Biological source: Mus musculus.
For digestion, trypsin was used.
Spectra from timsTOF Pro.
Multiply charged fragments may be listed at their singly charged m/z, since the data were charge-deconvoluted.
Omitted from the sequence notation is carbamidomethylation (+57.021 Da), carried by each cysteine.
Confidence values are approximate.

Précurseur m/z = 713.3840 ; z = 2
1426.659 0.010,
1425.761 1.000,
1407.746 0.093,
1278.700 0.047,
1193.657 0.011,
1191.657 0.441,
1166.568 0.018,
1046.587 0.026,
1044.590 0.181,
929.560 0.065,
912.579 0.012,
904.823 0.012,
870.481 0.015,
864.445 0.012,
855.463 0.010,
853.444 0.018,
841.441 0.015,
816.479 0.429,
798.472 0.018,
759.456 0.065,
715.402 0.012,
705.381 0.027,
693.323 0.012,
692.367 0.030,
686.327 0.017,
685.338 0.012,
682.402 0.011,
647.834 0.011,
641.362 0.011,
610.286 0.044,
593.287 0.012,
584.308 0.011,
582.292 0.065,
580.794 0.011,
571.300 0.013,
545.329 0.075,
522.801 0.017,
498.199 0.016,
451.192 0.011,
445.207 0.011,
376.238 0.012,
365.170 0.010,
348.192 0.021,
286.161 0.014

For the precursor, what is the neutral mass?
From (m/z − 1.00728) × 2 we get 1424.753 Da.

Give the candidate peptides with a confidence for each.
{"FSFDLGK(hib)GEVIK": "90%"}

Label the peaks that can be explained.
1425.761 (prec), 1191.657 (y10), 816.479 (y7), 1044.590 (y9), 545.329 (y5), 582.292 (a5), 929.560 (y8), 759.456 (y6), 1278.700 (y11), 610.286 (b5), 1166.568 (b10), 798.472 (y7-H2O), 522.801 (y9^2+)

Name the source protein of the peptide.
Peptidyl-prolyl cis-trans isomerase FKBP4 (Fkbp4, P30416), residues 77 to 88.

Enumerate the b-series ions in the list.
b5 and b10.

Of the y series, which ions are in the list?
y5, y6, y7, y8, y9, y10 and y11.